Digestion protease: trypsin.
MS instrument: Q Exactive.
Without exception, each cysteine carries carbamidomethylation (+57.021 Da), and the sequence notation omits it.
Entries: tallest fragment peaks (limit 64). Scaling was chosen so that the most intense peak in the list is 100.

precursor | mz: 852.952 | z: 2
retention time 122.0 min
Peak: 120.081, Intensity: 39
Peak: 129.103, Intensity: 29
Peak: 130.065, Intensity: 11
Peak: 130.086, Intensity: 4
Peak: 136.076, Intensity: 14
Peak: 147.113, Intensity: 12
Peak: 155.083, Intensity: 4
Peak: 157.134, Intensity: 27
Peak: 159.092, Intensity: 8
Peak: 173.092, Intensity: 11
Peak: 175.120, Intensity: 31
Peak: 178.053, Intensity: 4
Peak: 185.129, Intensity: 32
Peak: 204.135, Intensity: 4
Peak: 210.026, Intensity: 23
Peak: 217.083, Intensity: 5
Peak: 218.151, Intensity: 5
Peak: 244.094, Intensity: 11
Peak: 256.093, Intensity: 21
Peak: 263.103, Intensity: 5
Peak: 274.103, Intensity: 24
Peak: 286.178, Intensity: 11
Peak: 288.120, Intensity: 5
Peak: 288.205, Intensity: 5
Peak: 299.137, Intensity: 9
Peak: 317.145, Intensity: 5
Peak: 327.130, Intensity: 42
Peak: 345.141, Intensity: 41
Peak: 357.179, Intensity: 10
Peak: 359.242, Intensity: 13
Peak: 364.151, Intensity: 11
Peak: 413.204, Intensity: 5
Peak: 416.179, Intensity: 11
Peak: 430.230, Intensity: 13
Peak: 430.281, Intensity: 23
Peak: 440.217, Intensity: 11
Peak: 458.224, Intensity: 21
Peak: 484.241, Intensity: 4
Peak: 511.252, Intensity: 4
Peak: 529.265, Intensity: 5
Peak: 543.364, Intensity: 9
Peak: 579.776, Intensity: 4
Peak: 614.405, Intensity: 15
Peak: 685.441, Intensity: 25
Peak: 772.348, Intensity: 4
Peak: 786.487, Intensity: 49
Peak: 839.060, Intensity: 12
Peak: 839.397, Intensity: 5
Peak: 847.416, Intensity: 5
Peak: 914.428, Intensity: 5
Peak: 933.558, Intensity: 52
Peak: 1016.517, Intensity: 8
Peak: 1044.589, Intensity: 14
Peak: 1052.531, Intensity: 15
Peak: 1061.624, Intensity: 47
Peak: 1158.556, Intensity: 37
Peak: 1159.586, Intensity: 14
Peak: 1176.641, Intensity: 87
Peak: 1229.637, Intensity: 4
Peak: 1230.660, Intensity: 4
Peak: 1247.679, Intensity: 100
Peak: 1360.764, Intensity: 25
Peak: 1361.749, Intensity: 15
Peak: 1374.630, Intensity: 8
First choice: GDTALADQFTAAIAAIR [99%]
Modified residues: none | Monoisotopic mass: 1703.8842 Da | Matched intensity: 74% | Neutral mass: 1703.889 Da
Annotation:
ion	m/z
y12	1247.679
y11	1176.641
y9	933.558
y8	786.487
y10	1061.624
b4-18	327.130
b4	345.141
immonium F	120.081
int AL	185.129
y1	175.120
int AL-28	157.134
y13	1360.764
y7	685.441
b3	274.103
y4	430.281
b5	458.224
b3-18	256.093
y6	614.405
y10-17	1044.589
y3	359.242
a5	430.230
int TA	173.092
int DQ	244.094
int TAL	286.178
b5-18	440.217
y5	543.364
int DT	217.083
a4	317.145
y2	288.205
int DTA	288.120
b6	529.265
y12-17	1230.660
b6-18	511.252
int TA-18	155.083
b8	772.348